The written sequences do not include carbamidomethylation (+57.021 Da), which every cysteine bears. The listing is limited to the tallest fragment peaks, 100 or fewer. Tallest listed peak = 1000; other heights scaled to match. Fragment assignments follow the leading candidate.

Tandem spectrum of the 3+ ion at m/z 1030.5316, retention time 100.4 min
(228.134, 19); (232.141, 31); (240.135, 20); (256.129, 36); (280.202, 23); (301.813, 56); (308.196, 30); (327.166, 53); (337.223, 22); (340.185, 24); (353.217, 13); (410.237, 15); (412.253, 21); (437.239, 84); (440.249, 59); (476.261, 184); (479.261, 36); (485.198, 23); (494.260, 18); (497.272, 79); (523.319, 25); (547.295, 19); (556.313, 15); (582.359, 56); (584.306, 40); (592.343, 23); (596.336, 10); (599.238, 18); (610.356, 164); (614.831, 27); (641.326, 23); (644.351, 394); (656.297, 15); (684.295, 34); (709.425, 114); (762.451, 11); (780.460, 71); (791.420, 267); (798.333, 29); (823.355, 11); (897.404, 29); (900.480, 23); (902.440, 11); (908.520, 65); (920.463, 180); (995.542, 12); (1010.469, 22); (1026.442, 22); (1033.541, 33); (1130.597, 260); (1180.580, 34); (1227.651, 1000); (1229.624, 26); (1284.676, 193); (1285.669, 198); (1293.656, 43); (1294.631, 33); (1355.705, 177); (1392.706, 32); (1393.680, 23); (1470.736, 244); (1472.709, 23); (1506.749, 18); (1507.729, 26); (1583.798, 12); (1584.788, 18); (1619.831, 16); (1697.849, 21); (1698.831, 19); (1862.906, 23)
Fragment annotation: y2 = 232.14, y4 = 476.26, y5 = 547.30, y6 = 644.35, y7 = 791.42, y8 = 920.46, y9 = 1033.54, y10 = 1130.60, y11 = 1227.65, y12 = 1284.68, y13 = 1355.71, y14 = 1470.74, y15 = 1583.80, y16 = 1697.85, b3 = 256.13, b4 = 327.17, b5 = 440.25, b6 = 497.27, b7 = 610.36, b8 = 709.43, b9 = 780.46, b10 = 908.52, b11 = 995.54, b15 = 1293.66, b16 = 1392.71, b17 = 1506.75, b18 = 1619.83, b21 = 1862.91, y8-H2O = 902.44, b6-H2O = 479.26, b7-H2O = 592.34, b9-H2O = 762.45, a3 = 228.13, a5 = 412.25, a7 = 582.36, PAA internal = 240.14, PPI internal = 308.20, PIE internal = 340.19, PAAL internal = 353.22, PAALG internal = 410.24, PPIE internal = 437.24, PAALGI internal = 523.32, PPIEF internal = 584.31, y12 isotope = 1285.67, y15 isotope = 1584.79
Peptide: SPAALGIVAQSSN[Ammonia-loss]GGVNIDAGPPIEFPAPFGR (0.65)

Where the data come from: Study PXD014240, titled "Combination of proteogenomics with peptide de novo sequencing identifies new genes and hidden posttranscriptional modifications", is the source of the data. The biological source of the sample is Sordaria macrospora. Conditions of this sample: strain: R19027 (wild type); genotype: wild type; genome: PRJNA391581; material: mycelium; time: 7 days; medium: BMM liquid medium; method: trypsin digestion, pH 8. Digestion: trypsin.